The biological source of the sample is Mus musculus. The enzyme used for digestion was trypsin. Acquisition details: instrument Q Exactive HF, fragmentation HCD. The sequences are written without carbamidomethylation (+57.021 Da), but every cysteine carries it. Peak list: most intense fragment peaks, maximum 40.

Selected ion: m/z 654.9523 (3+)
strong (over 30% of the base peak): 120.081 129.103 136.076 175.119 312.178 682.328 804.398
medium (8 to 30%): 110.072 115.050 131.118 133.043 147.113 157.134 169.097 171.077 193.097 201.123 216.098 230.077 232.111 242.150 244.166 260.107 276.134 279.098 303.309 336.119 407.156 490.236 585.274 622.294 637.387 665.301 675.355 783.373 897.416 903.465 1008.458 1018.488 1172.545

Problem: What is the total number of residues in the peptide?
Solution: Its length is 19 residues.

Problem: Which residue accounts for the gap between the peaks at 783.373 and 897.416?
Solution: For a gap of 114.043, the match is asparagine (N), with residue mass 114.043.

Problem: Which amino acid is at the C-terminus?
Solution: Arginine, symbol R.

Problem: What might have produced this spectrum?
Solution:
- GGDSGSCVAFQNTPGSEHR, 99%

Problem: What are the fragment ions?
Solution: 175.119 -> y1 +R, 312.178 -> y2 +H, 585.274 -> y5 +GSE, 682.328 -> y6 +P, 783.373 -> y7 +T, 897.416 -> y8 +N, 1172.545 -> y10 +FQ, 622.294 -> y11^2+ +A, 115.050 -> b2 +GG, 230.077 -> b3 +D, 665.301 -> y6-NH3, 1008.458 -> y9-NH3, 216.098 -> internal NT, 232.111 -> internal CV-CO, 260.107 -> internal CV, 276.134 -> internal FQ, 110.072 -> imm(H), 120.081 -> imm(F), 133.043 -> imm(C(cam))

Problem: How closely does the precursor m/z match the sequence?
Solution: Against the calculated m/z of 654.9501, the error is +3.3 ppm.

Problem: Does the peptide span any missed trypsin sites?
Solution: The peptide contains none.

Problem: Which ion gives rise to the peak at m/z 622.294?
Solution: The ion y11^2+ accounts for m/z 622.294: the last 11 residues (AFQNTPGSEHR), charge 2+.

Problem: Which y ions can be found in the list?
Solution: y1, y2, y5, y6, y7, y8, y10 and y11.